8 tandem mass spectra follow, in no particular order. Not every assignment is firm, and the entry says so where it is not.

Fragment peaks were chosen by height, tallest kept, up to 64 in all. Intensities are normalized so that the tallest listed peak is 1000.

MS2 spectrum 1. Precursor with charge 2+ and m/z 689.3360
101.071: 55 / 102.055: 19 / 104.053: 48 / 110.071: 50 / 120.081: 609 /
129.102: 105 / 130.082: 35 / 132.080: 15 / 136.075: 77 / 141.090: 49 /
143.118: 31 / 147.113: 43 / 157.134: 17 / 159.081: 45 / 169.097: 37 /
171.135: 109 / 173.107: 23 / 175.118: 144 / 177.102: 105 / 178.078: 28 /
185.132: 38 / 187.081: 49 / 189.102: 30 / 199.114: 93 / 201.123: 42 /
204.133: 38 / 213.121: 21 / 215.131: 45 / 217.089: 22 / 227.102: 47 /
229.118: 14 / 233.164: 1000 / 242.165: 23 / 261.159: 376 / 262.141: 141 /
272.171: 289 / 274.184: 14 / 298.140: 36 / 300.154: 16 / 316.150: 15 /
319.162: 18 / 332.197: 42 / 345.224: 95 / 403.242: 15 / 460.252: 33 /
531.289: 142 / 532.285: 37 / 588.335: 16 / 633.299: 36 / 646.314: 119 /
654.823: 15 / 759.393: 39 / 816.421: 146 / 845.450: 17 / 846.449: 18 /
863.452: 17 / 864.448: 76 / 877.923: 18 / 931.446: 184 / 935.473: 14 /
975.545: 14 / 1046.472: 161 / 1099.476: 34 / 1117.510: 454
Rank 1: no confident match

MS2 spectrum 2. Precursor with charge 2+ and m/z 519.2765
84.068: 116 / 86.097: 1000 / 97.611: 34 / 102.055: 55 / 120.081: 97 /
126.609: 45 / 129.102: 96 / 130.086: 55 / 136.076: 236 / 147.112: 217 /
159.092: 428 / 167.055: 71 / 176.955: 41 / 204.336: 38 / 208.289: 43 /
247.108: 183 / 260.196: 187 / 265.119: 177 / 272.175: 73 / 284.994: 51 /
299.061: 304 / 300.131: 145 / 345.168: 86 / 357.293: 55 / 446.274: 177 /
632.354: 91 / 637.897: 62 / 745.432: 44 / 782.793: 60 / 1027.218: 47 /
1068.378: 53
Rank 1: EYLWWLK
Chance of being right: 95%
Matched intensity: 63%
Cleavages seen: 5 of 6
Peak annotations: 86.097 (imm(L/I)), 159.092 (imm(W)), 136.076 (imm(Y)), 147.112 (y1), 260.196 (y2), 446.274 (y3), 265.119 (a2), 129.102 (y1-H2O), 632.354 (y4), 130.086 (y1-NH3), 102.055 (a1), 745.432 (y5)

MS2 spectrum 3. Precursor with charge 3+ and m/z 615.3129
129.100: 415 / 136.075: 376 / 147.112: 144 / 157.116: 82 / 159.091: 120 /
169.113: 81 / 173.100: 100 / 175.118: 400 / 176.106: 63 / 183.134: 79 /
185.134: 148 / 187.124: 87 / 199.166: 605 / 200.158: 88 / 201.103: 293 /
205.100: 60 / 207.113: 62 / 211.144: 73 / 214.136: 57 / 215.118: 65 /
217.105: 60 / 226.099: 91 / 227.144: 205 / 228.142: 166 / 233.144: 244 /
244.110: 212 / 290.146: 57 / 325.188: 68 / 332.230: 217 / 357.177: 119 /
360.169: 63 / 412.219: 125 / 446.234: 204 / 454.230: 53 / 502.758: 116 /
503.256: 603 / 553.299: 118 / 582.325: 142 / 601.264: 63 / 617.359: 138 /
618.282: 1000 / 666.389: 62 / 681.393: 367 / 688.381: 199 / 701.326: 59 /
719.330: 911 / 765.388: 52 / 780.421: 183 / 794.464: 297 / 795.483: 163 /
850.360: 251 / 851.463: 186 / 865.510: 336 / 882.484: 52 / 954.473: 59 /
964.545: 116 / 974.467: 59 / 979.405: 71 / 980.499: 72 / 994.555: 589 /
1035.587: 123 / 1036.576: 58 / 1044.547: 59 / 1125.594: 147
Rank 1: not identified
Several fragments fit a peptide of similar m/z: KPVQEVLAEMTNGGVDR [z=3] - 175.118 (y1), 290.146 (y2), 446.234 (y4), 503.256 (y5), 582.325 (b5), 681.393 (b6), 865.510 (b8), 994.555 (b9), 1125.594 (b10)

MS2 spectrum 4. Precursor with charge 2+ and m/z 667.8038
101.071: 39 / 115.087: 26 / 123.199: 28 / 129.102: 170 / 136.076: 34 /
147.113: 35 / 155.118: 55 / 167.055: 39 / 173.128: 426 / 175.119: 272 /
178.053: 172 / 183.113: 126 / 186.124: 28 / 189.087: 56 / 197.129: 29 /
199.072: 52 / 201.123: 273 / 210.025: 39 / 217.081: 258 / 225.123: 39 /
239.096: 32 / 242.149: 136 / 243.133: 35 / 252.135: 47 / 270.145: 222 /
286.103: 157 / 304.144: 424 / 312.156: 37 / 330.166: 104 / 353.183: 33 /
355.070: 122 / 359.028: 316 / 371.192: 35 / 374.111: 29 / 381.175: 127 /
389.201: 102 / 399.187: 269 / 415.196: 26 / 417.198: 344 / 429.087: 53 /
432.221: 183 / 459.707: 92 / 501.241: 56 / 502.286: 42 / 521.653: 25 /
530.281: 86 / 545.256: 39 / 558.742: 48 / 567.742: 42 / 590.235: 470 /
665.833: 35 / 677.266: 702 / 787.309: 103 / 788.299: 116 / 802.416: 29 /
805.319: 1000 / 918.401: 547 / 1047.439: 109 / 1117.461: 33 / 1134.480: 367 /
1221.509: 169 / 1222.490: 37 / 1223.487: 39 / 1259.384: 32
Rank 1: unknown

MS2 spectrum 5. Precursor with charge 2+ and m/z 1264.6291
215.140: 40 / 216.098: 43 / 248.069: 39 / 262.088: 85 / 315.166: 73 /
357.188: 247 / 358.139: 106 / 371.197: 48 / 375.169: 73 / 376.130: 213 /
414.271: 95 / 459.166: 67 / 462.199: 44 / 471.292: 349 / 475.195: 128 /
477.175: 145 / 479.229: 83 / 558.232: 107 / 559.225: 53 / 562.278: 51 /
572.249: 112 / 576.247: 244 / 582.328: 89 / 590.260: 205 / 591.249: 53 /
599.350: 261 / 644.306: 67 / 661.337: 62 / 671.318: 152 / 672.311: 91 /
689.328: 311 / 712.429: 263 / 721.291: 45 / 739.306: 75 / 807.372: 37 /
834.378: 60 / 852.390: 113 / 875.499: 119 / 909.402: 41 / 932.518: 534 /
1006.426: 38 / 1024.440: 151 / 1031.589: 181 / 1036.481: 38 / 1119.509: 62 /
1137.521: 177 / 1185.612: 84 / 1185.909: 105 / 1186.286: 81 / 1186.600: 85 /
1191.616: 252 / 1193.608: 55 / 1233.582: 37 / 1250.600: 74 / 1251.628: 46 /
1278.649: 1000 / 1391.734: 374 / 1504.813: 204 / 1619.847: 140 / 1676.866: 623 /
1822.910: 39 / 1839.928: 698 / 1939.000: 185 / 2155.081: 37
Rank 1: no confident match

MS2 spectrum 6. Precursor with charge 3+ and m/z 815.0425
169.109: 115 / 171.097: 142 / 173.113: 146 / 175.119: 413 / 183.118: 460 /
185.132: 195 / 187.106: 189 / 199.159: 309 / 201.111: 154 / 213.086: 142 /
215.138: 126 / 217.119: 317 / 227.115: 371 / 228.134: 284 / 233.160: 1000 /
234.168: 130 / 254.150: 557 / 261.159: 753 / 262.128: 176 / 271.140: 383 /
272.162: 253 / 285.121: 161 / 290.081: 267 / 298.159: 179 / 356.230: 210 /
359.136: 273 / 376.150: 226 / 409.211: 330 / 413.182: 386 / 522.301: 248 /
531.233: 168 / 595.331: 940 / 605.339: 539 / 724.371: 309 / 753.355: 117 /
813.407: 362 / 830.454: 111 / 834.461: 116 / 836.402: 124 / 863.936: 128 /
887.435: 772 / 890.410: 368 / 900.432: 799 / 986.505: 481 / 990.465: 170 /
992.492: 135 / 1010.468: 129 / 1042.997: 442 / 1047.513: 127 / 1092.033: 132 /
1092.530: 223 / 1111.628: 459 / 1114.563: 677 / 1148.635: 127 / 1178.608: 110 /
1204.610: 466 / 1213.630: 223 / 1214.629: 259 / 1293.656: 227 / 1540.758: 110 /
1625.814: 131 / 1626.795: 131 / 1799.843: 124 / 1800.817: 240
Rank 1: no peptide assigned

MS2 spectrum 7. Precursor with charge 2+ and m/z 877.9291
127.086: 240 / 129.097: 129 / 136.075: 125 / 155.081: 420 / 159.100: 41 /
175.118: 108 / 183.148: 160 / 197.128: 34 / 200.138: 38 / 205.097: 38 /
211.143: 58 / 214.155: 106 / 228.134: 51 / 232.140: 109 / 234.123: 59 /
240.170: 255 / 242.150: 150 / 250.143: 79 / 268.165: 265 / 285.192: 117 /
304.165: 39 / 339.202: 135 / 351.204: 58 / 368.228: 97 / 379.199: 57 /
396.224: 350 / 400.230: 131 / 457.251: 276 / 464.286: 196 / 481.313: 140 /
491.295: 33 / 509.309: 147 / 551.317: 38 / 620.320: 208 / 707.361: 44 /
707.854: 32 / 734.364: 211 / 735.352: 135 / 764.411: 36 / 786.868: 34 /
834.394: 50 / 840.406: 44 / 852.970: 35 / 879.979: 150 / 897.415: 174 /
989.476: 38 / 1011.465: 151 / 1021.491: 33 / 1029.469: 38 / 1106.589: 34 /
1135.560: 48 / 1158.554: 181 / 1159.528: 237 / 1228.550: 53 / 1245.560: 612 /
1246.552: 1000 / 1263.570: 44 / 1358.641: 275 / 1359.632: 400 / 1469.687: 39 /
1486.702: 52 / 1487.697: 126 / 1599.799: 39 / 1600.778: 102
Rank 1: no confident match

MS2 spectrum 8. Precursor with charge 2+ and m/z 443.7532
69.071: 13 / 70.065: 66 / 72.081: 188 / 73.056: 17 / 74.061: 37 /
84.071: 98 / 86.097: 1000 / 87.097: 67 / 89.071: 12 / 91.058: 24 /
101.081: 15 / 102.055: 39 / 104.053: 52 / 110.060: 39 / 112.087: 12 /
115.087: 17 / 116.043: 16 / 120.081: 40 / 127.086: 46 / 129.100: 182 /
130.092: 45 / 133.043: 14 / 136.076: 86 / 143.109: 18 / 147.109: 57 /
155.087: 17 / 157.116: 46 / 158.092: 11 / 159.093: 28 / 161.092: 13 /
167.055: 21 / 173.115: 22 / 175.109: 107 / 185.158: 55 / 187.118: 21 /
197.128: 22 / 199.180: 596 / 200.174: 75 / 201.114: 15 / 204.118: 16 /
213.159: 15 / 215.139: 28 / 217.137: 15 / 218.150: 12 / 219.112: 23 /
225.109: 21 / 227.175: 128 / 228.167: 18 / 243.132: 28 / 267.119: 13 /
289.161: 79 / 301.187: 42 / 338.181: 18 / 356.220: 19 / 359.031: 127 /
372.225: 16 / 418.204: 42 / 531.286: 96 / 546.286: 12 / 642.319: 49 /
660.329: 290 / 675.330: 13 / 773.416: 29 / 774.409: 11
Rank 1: LIEIENR
Chance of being right: 70%
Peak annotations: 86.097 (imm(L/I)), 199.180 (a2), 660.329 (y5), 227.175 (b2), 531.286 (y4), 289.161 (y2), 642.319 (y5-H2O), 418.204 (y3), 102.055 (imm(E)), 773.416 (y6), 243.132 (IE internal), 215.139 (IE-CO internal), 356.220 (b3), 112.087 (imm(R-NH3)), 158.092 (y1-NH3)

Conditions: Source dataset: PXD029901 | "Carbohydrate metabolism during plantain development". In terms of species, the sample is from Musa AAB Group. Sample details: material: fruit pulp; extract: phenol extraction, ammonium acetate precipitation, tryptic digest. The protein sample was treated with trypsin for digestion. Note that the instrument was Q Exactive.